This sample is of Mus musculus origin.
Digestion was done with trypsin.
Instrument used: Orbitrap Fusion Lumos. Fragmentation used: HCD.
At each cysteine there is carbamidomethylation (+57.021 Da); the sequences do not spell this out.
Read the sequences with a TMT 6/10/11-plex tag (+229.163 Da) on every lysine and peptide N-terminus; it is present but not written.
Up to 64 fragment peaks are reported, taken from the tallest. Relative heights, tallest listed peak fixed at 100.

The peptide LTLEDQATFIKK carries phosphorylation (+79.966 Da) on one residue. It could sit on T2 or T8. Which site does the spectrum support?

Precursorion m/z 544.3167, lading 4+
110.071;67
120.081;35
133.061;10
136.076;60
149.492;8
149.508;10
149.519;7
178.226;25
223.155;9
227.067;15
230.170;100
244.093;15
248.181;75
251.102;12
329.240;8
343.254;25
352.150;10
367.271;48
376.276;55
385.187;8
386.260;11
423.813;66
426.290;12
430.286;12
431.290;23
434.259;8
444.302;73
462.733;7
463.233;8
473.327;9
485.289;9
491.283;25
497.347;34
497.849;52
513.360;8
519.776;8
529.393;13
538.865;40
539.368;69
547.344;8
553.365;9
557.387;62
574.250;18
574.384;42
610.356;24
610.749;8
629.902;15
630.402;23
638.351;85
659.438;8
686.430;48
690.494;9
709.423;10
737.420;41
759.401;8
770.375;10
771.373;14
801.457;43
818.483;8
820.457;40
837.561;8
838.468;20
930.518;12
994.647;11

The modification sits at T8, so the peptide is LTLEDQAT(ph)FIKK. Modification at T8 explains b2 at 444.302, b3 at 557.387 and b4 at 686.430; modification at T2 does not.

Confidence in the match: 99%
Identified fragments: y1 = 376.276 | y2(2+) = 367.271 | y3(2+) = 423.813 | y4(2+) = 497.347 | b1 = 343.254 | b2 = 444.302 | b3 = 557.387 | b4 = 686.430 | b5 = 801.457 | y5-H3PO4(2+) = 538.865 | y6-H3PO4(2+) = 574.384 | b2-H2O = 426.290 | a3 = 529.393 | imm F = 120.081 | intact tag = 230.170